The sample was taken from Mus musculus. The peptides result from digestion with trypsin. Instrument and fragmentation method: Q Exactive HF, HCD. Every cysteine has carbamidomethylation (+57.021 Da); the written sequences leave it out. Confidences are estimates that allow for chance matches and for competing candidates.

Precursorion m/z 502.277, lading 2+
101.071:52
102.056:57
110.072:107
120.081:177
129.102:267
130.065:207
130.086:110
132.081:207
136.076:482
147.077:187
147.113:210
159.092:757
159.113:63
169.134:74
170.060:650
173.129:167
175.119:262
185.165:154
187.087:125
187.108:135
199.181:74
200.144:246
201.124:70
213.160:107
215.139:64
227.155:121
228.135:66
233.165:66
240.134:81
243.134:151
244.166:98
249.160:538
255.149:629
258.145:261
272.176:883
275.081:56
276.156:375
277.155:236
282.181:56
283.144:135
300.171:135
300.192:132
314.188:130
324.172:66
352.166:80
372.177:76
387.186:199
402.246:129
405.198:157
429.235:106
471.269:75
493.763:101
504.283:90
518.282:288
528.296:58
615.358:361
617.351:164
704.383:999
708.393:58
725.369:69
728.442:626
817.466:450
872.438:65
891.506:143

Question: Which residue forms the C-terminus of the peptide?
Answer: Lysine (K).

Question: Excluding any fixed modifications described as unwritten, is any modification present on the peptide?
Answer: Nope.

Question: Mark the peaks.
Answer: y1 = 147.113, y2 = 276.156, y3 = 405.198, y4 = 518.282, y5 = 617.351, y6 = 704.383, y7 = 817.466, b2 = 300.171, y1-18 = 129.102, y1-17 = 130.086, y2-18 = 258.145, y3-18 = 387.186, a2 = 272.176, prec-17^2 = 493.763, int(LSV-18) = 282.181, int(LSV) = 300.192, int(LEE) = 372.177, int(SVLE) = 429.235, Imm-E = 102.056, Imm-W = 159.092

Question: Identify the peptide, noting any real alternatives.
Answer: WLSVLEEK
Conf.: very strong
Likely also present: LYLNVLNR/2 at m/z 502.80, with y1 = 175.119, b2 = 277.155, y3 = 402.246, b4 = 504.283, y5 = 615.358, y6 = 728.442, y7 = 891.506